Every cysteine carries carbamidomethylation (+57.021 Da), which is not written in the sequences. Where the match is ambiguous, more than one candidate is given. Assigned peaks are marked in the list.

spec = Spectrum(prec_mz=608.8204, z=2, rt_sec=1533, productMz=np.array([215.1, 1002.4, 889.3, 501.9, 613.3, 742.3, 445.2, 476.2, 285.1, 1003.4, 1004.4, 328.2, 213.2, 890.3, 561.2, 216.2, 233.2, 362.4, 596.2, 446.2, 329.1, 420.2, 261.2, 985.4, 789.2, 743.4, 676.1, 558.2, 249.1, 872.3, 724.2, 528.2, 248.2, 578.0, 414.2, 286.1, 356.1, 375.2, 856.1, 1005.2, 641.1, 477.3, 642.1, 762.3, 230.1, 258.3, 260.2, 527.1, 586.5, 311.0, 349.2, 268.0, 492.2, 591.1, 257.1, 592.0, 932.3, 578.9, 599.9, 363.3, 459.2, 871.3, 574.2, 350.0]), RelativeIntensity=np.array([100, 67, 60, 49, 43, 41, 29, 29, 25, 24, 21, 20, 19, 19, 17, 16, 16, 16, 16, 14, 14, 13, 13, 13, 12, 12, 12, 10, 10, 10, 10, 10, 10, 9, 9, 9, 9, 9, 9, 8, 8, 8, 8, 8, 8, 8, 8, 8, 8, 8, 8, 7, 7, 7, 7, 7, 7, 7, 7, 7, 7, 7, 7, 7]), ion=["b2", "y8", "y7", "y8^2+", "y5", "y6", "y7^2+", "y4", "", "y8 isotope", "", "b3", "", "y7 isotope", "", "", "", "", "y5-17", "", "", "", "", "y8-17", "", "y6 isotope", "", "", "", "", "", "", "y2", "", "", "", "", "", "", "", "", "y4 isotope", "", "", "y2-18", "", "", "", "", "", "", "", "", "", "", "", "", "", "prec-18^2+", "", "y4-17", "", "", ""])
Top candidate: TILFEHNNTK
Posterior probability: 99%
Other contenders: none
Modifications: none; Calculated monoisotopic mass: 1215.6248 Da; Error: +1.2 ppm; Source protein: Polyketide synthase PksR (pksR, O31784); Organism: Bacillus subtilis; Precursor neutral mass: 1215.626 Da; Order not fixed by the main ion series: T1-I2, T9-K10

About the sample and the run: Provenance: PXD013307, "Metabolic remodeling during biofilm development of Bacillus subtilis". Organism: Bacillus subtilis subsp. subtilis NCIB 3610 = ATCC 6051 = DSM 10. Conditions of this sample: strain: NCIB 3610; material: pellicle biofilm cells; time: 28 h. Enzyme: trypsin. Fragmentation: HCD. Fragment masses are of low resolution, good to about 0.5 m/z.